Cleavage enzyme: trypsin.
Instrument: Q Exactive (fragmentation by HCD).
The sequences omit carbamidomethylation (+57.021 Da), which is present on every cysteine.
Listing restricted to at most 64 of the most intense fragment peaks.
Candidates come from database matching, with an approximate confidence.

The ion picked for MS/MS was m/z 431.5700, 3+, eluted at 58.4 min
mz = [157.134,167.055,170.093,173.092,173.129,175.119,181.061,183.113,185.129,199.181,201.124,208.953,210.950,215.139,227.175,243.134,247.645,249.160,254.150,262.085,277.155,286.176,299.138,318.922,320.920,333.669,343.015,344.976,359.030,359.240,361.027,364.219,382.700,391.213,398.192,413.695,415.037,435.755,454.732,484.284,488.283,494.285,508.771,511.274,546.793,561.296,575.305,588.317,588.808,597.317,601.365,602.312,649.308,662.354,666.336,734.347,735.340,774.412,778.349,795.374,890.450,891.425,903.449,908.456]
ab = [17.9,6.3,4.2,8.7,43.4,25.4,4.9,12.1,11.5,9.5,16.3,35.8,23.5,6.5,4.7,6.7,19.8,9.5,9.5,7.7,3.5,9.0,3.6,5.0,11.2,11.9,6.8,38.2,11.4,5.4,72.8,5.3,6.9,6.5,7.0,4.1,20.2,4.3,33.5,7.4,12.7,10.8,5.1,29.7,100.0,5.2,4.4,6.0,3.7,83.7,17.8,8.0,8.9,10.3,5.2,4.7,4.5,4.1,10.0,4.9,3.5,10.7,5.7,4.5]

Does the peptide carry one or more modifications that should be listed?
The answer is no.

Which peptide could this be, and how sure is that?
VTAILEGDYRR, probability 99%

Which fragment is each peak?
- y1 +R, 175.12
- y3 +YR, 494.29
- y3++, 247.65
- y5 +GD, 666.34
- y5++, 333.67
- y6 +E, 795.37
- y6++, 398.19
- y7 +L, 908.46
- y7++, 454.73
- y8++ +I, 511.27
- y9++ +A, 546.79
- y10++ +T, 597.32
- b2 +VT, 201.12
- y5-NH3, 649.31
- y6-NH3, 778.35
- y7-H2O, 890.45
- y7-NH3, 891.43
- y10-H2O++, 588.32
- y10-NH3++, 588.81
- b2-H2O, 183.11
- b3-H2O, 254.15
- a2, 173.13
- internal-AI-CO, 157.13
- internal-TA, 173.09
- internal-AI, 185.13
- internal-IL-CO, 199.18
- internal-LE-CO, 215.14
- internal-IL, 227.18
- internal-LE, 243.13
- internal-TAI, 286.18

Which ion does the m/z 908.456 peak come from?
Peak m/z 908.456 -> y7: the last 7 residues (LEGDYRR), charge 1+.

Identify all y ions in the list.
y1, y3, y5, y6, y7, y8, y9 and y10.

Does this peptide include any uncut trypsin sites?
1 found, after R10.

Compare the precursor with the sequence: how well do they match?
By calculation the m/z is 431.5701, which means an error of -0.2 ppm.